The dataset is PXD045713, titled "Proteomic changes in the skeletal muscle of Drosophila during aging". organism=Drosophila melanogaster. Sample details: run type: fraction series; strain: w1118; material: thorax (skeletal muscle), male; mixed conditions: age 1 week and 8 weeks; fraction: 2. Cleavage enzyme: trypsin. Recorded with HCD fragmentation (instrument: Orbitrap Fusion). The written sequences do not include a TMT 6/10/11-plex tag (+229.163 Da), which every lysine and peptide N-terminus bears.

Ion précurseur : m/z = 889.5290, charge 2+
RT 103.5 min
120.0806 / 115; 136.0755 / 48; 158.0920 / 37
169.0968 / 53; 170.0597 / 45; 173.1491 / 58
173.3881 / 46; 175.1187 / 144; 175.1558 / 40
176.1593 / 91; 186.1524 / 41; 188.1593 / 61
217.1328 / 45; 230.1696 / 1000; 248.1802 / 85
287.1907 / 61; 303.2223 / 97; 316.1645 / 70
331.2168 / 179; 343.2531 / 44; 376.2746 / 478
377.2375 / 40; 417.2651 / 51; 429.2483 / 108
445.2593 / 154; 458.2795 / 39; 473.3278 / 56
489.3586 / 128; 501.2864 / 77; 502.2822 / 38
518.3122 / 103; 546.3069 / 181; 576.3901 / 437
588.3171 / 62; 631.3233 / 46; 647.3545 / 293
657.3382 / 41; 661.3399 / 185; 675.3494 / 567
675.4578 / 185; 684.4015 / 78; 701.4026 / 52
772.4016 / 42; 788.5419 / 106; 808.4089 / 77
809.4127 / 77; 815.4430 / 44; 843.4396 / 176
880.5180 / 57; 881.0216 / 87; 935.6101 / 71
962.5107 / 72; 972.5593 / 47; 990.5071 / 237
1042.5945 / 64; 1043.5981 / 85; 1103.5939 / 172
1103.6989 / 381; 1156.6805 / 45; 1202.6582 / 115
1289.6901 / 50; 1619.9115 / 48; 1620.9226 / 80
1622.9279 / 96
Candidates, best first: {"TNTEPAFLVSLK": "99%"}
Modified residues: only the fixed ones
Elemental formula: C76[13C]8H138N16[15N]2O23
Calculated mass: 1777.0391 Da
Mass error: +2.4 ppm
Matched intensity: 73%
Measured neutral mass: 1777.043 Da
Residues whose order the peaks leave open: none
Marked peaks: 120.0806: imm(F); 169.0968: int PA; 230.1696: cleaved tag; 303.2223: a1; 316.1645: int PAF; 331.2168: b1; 376.2746: y1; 417.2651: a2; 429.2483: int PAFL; 445.2593: b2; 489.3586: y2; 518.3122: a3; 546.3069: b3; 576.3901: y3; 647.3545: a4; 657.3382: b4-H2O; 675.3494: b4; 675.4578: y4; 772.4016: b5; 788.5419: y5; 815.4430: a6; 843.4396: b6; 880.5180: prec-H2O²⁺; 881.0216: prec-H2O²⁺ 13C; 935.6101: y6; 962.5107: a7; 990.5071: b7; 1103.5939: b8; 1103.6989: y8; 1202.6582: b9; 1289.6901: b10